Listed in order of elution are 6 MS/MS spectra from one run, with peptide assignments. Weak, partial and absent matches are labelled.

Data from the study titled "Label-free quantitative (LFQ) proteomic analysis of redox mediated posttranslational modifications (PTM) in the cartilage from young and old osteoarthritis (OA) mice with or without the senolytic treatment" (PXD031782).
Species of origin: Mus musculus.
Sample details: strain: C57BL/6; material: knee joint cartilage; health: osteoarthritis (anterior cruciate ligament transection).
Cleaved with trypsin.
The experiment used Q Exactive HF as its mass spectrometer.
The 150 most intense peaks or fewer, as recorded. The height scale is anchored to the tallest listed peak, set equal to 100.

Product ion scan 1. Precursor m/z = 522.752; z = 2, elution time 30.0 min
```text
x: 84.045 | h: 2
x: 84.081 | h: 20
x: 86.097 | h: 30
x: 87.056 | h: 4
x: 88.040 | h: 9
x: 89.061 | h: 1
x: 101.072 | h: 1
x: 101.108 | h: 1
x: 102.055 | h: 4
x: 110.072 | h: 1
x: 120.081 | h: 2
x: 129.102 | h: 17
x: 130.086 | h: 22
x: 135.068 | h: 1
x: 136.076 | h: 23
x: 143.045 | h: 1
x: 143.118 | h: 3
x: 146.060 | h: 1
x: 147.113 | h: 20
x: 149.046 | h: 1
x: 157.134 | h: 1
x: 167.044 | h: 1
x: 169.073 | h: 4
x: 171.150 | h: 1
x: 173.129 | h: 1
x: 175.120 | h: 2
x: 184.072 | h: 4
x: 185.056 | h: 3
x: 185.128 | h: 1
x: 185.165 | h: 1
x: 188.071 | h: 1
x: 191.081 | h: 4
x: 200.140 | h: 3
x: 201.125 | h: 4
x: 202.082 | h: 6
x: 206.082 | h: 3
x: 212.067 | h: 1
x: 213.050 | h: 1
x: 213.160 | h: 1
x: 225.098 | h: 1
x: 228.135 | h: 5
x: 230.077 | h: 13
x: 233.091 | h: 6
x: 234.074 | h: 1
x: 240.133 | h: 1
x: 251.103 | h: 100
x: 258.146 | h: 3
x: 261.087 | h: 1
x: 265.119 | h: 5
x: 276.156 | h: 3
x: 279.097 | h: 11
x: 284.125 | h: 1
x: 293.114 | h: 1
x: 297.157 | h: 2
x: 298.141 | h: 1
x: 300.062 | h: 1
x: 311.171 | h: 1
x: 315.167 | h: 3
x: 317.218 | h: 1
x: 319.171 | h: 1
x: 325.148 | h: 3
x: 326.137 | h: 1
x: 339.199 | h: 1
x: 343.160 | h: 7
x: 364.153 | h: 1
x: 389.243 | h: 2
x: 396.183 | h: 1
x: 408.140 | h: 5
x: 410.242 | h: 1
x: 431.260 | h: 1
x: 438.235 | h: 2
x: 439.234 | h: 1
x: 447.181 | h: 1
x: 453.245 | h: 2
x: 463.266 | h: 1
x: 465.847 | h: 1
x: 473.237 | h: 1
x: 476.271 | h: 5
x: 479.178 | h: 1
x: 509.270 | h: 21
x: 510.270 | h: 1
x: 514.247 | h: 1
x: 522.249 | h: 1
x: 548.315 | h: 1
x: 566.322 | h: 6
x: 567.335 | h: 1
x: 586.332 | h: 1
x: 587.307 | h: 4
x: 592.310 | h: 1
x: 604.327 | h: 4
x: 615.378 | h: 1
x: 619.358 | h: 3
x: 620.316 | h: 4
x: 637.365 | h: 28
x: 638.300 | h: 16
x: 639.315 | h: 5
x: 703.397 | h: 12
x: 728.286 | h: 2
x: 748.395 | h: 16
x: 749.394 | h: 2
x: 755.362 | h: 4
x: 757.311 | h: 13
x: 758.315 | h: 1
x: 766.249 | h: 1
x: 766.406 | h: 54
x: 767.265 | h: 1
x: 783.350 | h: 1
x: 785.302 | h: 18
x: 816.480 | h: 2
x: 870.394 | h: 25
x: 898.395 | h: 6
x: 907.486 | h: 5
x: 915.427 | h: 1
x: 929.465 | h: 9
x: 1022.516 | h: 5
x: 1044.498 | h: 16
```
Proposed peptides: no reliable match

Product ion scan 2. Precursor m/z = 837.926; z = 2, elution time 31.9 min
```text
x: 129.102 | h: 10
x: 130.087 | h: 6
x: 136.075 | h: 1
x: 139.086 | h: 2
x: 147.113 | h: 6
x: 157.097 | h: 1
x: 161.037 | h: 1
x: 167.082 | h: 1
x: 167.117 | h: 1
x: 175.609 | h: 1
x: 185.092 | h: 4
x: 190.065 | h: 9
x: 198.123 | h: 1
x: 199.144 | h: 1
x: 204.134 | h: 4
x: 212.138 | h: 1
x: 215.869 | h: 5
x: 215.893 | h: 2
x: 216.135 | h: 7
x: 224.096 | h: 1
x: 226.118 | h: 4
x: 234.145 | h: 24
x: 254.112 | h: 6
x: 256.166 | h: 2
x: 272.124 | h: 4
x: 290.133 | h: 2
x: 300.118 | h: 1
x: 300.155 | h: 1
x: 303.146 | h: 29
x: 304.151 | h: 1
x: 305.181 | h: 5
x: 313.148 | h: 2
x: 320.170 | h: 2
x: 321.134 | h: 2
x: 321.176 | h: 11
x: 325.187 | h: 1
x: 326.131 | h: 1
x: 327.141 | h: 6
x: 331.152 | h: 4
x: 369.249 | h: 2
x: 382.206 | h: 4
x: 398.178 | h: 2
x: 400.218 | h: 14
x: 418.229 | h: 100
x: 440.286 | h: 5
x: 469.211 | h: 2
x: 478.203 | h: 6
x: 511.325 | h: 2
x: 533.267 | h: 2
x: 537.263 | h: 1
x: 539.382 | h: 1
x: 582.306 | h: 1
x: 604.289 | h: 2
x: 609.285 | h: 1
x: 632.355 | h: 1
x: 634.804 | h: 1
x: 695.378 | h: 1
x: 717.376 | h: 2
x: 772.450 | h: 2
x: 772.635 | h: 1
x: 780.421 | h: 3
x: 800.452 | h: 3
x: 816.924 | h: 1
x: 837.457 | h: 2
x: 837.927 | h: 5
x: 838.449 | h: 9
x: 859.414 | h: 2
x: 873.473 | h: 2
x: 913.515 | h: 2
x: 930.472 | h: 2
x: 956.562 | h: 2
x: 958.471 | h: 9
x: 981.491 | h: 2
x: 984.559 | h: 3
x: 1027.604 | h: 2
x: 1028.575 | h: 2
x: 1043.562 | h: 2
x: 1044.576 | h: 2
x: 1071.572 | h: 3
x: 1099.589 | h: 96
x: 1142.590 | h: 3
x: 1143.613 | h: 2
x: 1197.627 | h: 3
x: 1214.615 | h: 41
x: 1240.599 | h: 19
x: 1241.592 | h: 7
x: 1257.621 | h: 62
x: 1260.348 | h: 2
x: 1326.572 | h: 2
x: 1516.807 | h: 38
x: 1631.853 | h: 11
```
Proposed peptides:
  [+43.0058]-DYRPQVGVIADPSSK, medium, 70%
Assigned peaks:
  147.113 y_1+
  234.145 y_2+
  321.176 y_3+
  418.229 y_4+
  604.289 y_6+
  717.376 y_7+
  873.473 y_9+
  1516.807 y_14+
  478.203 b_3+
  859.414 b_7+
  958.471 b_8+
  1142.590 b_10+
  1257.621 b_11+
  129.102 y_1-H2O+
  130.087 y_1-NH3+
  216.135 y_2-H2O+
  400.218 y_4-H2O+
  1240.599 b_11-NH3+
  930.472 a_8+
  837.927 precursor++
  157.097 VG internal
  167.082 PS-H2O internal
  185.092 PS internal
  198.123 PQ-CO internal
  226.118 PQ internal
  254.112 PSS-H2O internal
  256.166 VGV internal
  272.124 PSS internal
  300.118 DPS internal
  300.155 IAD internal
  320.170 YR internal
  325.187 PQV internal
  369.249 VGVI internal
  382.206 PQVG internal
  136.075 Y immonium
  1241.592 b_11-NH3+ isotope

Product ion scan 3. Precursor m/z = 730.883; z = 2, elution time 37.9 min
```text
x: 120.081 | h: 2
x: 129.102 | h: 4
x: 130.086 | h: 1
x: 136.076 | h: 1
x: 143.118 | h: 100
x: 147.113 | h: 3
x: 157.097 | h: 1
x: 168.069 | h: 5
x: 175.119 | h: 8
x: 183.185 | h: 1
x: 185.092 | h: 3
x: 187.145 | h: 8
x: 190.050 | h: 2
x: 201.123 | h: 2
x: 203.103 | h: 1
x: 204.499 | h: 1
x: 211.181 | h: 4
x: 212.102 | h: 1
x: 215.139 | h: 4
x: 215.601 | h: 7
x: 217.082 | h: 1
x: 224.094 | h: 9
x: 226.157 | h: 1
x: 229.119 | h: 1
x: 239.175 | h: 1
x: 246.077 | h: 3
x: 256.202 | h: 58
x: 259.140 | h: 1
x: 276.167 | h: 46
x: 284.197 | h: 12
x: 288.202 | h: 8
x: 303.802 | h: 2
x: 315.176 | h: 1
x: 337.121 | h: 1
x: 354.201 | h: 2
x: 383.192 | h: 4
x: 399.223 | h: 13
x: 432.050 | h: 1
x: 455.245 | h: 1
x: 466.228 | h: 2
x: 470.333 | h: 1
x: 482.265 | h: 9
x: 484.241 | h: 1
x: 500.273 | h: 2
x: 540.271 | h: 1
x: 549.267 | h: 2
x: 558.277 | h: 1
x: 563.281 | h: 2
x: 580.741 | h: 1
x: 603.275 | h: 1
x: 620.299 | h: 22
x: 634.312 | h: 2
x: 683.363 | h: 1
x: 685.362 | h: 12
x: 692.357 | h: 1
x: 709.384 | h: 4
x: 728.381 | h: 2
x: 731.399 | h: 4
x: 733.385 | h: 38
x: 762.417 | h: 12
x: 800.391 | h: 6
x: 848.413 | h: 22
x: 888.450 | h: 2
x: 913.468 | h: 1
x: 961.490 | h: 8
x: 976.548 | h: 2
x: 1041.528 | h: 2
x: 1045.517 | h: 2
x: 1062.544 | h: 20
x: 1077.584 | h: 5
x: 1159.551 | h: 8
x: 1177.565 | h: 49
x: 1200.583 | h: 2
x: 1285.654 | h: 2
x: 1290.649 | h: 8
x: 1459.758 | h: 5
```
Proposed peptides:
  [+57.0215]-IIDTLDIGATDTR, fairly high, 85%
Protein match: Matrilin-3 (Matn3, O35701); Taxon: Mus musculus; Order not shown by the fragments: A9-D11
Assigned peaks:
  175.119 y_1+
  276.167 y_2+
  563.281 y_5+
  620.299 y_6+
  733.385 y_7+
  848.413 y_8+
  961.490 y_9+
  1062.544 y_10+
  1177.565 y_11+
  1290.649 y_12+
  284.197 b_2+
  399.223 b_3+
  500.273 b_4+
  728.381 b_6+
  259.140 y_2-NH3+
  603.275 y_6-NH3+
  1045.517 y_10-NH3+
  1159.551 y_11-H2O+
  482.265 b_4-H2O+
  143.118 a_1+
  256.202 a_2+
  187.145 TL-CO internal
  201.123 ID-CO internal
  215.139 TL internal
  217.082 DT internal
  229.119 ID internal

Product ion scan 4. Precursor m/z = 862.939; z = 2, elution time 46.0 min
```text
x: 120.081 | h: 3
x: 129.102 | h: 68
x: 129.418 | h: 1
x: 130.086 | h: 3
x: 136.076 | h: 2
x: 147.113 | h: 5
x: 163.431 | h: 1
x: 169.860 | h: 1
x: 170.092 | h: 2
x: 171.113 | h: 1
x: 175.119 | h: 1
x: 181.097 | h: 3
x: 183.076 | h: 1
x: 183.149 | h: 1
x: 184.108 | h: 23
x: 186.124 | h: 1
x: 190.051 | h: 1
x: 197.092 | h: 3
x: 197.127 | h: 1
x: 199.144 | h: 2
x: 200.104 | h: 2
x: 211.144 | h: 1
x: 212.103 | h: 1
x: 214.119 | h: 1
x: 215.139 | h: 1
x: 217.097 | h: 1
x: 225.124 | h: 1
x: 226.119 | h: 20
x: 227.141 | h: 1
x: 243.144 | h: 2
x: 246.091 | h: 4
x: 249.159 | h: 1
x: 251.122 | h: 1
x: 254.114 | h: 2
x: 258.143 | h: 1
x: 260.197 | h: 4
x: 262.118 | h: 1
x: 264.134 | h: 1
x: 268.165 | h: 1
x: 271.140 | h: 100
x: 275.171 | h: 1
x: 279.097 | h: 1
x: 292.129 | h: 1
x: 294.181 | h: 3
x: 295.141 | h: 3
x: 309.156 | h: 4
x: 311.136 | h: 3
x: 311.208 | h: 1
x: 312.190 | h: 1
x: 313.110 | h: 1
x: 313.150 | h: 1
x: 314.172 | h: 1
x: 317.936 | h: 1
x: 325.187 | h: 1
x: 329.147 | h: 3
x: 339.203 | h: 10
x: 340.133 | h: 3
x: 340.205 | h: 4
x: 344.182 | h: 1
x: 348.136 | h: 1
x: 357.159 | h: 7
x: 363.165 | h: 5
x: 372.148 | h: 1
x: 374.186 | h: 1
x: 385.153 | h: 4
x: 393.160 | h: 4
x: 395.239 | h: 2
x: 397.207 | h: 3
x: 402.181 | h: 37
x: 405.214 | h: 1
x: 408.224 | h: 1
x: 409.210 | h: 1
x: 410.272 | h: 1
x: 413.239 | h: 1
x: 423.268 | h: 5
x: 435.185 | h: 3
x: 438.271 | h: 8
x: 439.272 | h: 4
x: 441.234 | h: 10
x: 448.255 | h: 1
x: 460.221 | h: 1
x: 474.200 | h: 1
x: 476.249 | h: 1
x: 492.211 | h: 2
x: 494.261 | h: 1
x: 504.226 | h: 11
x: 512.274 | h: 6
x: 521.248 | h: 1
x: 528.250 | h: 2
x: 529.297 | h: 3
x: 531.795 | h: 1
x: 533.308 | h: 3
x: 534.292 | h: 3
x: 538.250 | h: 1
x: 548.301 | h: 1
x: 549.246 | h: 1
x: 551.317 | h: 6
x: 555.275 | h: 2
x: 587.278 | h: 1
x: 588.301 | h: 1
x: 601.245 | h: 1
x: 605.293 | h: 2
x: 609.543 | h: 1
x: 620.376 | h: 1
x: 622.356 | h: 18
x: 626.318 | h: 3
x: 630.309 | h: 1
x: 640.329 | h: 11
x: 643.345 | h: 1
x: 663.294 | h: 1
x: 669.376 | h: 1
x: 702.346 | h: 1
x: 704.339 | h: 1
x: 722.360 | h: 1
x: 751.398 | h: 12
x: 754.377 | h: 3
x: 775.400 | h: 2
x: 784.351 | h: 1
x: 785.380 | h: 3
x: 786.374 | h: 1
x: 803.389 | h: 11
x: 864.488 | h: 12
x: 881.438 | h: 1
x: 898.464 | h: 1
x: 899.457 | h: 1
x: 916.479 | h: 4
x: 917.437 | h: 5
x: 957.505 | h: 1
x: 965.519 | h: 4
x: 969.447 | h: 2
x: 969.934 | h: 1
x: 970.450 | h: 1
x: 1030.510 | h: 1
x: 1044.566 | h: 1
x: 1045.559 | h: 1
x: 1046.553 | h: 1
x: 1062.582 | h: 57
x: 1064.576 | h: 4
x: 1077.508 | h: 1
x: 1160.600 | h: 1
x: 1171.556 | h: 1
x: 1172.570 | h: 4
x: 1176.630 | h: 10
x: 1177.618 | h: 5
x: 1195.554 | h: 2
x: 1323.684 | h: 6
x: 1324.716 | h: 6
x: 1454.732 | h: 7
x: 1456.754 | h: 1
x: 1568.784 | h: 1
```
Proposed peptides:
  [+57.0215]-VNMFNPTLEAQYIK, fairly high, 85%
Protein match: Lactadherin (Mfge8, P21956); Taxon: Mus musculus; Order not shown by the fragments: P6-L8, Q11-Y12
Assigned peaks:
  147.113 y_1+
  260.197 y_2+
  551.317 y_4+
  622.356 y_5+
  751.398 y_6+
  1062.582 y_9+
  531.795 y_9++
  1176.630 y_10+
  1323.684 y_11+
  1454.732 y_12+
  1568.784 y_13+
  271.140 b_2+
  402.181 b_3+
  549.246 b_4+
  663.294 b_5+
  130.086 y_1-NH3+
  533.308 y_4-H2O+
  534.292 y_4-NH3+
  1044.566 y_9-H2O+
  1045.559 y_9-NH3+
  254.114 b_2-NH3+
  385.153 b_3-NH3+
  129.102 a_1+
  243.144 a_2+
  374.186 a_3+
  184.108 NP-CO internal
  197.127 TL-H2O internal
  200.104 AQ internal
  212.103 NP internal
  215.139 TL internal
  246.091 NM internal
  262.118 FN internal
  264.134 QY-CO internal
  292.129 QY internal
  294.181 PTL-H2O internal
  295.141 NPT-H2O internal
  311.136 EAQ-H2O internal
  312.190 PTL internal
  313.150 NPT internal
  314.172 LEA internal
  329.147 EAQ internal
  344.182 TLE internal
  363.165 AQY internal
  393.160 NMF internal
  405.214 QYI internal
  441.234 PTLE internal
  460.221 FNPT internal
  476.249 AQYI internal
  492.211 EAQY internal
  512.274 PTLEA internal
  640.329 PTLEAQ internal
  120.081 F immonium
  136.076 Y immonium

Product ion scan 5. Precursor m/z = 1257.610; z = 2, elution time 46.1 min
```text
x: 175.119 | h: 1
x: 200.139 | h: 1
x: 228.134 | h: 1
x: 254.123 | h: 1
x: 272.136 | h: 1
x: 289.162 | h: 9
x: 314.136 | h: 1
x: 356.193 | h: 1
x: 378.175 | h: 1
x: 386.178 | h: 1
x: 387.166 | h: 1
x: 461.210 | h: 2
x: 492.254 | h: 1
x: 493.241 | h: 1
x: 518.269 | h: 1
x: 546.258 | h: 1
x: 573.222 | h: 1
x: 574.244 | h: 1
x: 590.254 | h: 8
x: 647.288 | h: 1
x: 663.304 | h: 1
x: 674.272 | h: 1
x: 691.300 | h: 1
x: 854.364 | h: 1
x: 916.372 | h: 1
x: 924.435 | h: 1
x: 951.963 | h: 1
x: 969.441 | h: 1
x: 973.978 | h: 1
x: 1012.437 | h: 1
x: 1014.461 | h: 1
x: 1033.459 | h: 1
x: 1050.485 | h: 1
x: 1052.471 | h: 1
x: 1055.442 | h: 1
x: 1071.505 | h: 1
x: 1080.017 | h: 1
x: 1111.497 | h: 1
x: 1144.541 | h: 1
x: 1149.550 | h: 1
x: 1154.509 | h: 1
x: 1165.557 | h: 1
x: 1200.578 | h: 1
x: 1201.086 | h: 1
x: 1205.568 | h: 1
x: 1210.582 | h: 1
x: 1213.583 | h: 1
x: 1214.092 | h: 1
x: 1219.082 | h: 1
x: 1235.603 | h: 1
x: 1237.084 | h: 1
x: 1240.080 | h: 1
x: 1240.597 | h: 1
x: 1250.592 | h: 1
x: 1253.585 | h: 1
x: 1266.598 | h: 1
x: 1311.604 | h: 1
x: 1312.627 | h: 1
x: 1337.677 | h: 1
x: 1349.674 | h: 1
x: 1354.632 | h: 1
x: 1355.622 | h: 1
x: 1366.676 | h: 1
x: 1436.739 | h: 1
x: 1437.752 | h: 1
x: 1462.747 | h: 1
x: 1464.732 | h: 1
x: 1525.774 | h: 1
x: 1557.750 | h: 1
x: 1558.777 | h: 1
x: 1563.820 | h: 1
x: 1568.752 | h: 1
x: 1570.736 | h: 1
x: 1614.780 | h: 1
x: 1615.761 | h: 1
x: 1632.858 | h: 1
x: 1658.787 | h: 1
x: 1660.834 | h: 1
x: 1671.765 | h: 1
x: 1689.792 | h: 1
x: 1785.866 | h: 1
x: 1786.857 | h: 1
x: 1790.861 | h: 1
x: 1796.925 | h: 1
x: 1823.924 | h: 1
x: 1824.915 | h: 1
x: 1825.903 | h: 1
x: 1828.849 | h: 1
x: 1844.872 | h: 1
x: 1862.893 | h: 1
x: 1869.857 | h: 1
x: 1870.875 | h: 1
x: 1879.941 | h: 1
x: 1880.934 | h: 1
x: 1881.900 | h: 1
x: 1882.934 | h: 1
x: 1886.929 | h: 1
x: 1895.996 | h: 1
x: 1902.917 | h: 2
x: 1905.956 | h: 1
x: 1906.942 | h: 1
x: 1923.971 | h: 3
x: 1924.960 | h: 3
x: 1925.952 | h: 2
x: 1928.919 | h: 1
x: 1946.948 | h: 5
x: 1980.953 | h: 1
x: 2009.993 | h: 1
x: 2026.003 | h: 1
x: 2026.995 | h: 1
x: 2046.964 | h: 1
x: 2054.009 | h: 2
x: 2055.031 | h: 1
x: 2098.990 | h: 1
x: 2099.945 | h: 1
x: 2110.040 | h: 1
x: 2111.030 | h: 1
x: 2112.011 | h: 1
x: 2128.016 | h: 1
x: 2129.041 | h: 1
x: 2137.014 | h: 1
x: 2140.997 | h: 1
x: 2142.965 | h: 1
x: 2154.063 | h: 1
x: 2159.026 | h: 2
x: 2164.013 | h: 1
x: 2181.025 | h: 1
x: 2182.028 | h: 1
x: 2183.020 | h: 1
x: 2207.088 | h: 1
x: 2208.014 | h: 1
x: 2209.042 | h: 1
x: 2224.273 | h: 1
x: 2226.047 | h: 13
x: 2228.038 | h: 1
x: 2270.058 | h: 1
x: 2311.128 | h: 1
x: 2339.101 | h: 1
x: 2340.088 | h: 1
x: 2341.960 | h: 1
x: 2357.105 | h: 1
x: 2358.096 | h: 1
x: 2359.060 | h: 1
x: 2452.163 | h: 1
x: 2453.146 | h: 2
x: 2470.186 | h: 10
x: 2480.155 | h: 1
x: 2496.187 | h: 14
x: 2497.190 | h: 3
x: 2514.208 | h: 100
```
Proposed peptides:
  NLQPDTPYTITVVPVYTEGDGGR plus a sodium ion in place of a proton (+21.982 Da), site not determined, low, 40%
Assigned peaks:
  175.119 y_1+
  289.162 y_3+
  461.210 y_5+
  854.364 y_8+
  1050.485 y_10+
  1149.550 y_11+
  1349.674 y_13+
  1462.747 y_14+
  2159.026 y_20+
  1080.017 y_20++
  1200.578 y_22++
  228.134 b_2+
  356.193 b_3+
  590.254 b_5+
  691.300 b_6+
  1052.471 b_9+
  1165.557 b_10+
  1266.598 b_11+
  1464.732 b_13+
  1823.924 b_16+
  2054.009 b_18+
  2226.047 b_20+
  2340.088 b_22+
  272.136 y_3-NH3+
  386.178 y_4-H2O+
  387.166 y_4-NH3+
  1033.459 y_10-NH3+
  1071.505 y_20-NH3++
  2270.058 y_21-NH3+
  573.222 b_5-NH3+
  674.272 b_6-NH3+
  1906.942 b_17-H2O+
  200.139 a_2+
  663.304 a_6+
  1436.739 a_13+
  2026.003 a_18+
  2514.208 precursor+
  1437.752 a_13+ isotope
  1824.915 b_16+ isotope
  1825.903 b_16+ 2nd isotope
  2026.995 a_18+ isotope

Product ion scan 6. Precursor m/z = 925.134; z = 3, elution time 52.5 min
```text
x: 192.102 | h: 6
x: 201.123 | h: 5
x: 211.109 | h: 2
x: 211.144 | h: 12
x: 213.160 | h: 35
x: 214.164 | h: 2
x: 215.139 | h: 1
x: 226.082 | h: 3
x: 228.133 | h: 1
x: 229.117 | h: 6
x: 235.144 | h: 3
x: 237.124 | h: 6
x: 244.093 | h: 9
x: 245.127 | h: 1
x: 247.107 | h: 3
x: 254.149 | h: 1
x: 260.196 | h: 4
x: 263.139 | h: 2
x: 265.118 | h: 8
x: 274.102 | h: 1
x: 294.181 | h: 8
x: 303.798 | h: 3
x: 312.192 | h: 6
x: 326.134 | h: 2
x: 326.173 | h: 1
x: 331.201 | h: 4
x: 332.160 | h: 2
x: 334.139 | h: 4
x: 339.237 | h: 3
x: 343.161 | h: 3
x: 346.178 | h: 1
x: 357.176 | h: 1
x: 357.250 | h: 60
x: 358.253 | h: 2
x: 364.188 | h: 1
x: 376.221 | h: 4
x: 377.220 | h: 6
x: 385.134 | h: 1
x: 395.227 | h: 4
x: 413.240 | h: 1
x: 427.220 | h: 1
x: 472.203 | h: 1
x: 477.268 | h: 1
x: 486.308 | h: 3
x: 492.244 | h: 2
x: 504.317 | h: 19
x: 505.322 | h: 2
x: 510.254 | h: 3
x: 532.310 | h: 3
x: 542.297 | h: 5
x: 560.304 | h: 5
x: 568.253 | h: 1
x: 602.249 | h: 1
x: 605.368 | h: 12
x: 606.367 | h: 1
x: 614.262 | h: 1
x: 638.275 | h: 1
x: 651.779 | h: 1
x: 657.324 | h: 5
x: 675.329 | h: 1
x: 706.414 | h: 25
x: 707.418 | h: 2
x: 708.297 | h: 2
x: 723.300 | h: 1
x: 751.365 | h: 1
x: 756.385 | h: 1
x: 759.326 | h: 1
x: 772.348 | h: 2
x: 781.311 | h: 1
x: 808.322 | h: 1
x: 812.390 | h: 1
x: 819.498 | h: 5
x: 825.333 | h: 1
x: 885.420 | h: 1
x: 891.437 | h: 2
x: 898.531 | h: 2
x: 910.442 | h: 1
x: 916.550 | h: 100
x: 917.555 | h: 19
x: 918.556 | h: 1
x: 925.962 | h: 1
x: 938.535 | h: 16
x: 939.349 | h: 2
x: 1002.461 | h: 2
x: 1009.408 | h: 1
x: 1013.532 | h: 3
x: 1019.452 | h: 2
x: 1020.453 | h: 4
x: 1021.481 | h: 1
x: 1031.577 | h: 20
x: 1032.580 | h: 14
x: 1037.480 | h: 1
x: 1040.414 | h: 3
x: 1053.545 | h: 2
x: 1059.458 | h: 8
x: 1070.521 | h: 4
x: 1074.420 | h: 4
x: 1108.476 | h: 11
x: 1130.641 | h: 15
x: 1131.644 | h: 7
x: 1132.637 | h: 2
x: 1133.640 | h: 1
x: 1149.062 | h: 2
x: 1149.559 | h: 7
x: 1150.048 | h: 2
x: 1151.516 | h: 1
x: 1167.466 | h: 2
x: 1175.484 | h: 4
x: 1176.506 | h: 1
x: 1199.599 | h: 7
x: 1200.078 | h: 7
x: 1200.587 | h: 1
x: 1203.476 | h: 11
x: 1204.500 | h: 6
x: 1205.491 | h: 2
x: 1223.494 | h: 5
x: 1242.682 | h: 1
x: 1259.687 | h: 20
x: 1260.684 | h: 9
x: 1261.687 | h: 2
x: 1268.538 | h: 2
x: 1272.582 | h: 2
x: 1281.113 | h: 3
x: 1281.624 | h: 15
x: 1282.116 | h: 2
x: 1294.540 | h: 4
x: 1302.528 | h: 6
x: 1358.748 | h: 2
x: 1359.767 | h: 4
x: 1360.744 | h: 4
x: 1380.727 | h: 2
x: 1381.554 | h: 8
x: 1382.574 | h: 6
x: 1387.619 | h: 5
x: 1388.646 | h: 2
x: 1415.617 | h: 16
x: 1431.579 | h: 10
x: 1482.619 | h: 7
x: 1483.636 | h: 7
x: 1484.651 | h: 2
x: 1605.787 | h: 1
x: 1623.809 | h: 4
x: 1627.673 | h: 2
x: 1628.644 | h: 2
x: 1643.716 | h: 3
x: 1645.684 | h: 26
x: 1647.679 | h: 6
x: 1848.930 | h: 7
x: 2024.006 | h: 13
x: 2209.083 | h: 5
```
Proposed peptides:
  IVYTSADGTEINEVEVDPITTFPLK with a sodium ion in place of a proton (+21.982 Da); the site is not settled, fairly high, 90%
Protein match: Collagen alpha-1(XIV) chain (Col14a1, Q80X19); Taxon: Mus musculus
Assigned peaks:
  260.196 y_2+
  357.250 y_3+
  504.317 y_4+
  605.368 y_5+
  706.414 y_6+
  819.498 y_7+
  916.550 y_8+
  1031.577 y_9+
  1130.641 y_10+
  1259.687 y_11+
  1358.748 y_12+
  1623.809 y_14+
  2024.006 y_18+
  1149.062 y_21++
  1199.599 y_22++
  1281.113 y_23++
  213.160 b_2+
  376.221 b_3+
  477.268 b_4+
  1037.480 b_10+
  1415.617 b_13+
  1643.716 b_15+
  339.237 y_3-H2O+
  486.308 y_4-H2O+
  294.181 y_5-H2O++
  898.531 y_8-H2O+
  1242.682 y_11-NH3+
  1605.787 y_14-H2O+
  1848.930 y_16-NH3+
  1272.582 y_23-NH3++
  1019.452 b_10-H2O+
  201.123 VE-CO internal
  211.109 VE-H2O internal
  211.144 PI internal
  215.139 IT internal
  228.133 IN internal
  229.117 VE internal
  235.144 VY-CO internal
  237.124 YT-CO internal
  244.093 ADG internal
  245.127 FP internal
  247.107 YT-H2O internal
  263.139 VY internal
  265.118 YT internal
  274.102 SAD internal
  312.192 PIT internal
  326.173 DPI internal
  346.178 TFP internal
  357.176 EIN internal
  364.188 VYT internal
  413.240 PITT internal
  427.220 DPIT internal
  560.304 PITTF internal
  214.164 b_2+ isotope
  358.253 y_3+ isotope
  505.322 y_4+ isotope
  606.367 y_5+ isotope
  707.418 y_6+ isotope
  917.555 y_8+ isotope
  918.556 y_8+ 2nd isotope
  1032.580 y_9+ isotope
  1131.644 y_10+ isotope
  1260.684 y_11+ isotope
  1261.687 y_11+ 2nd isotope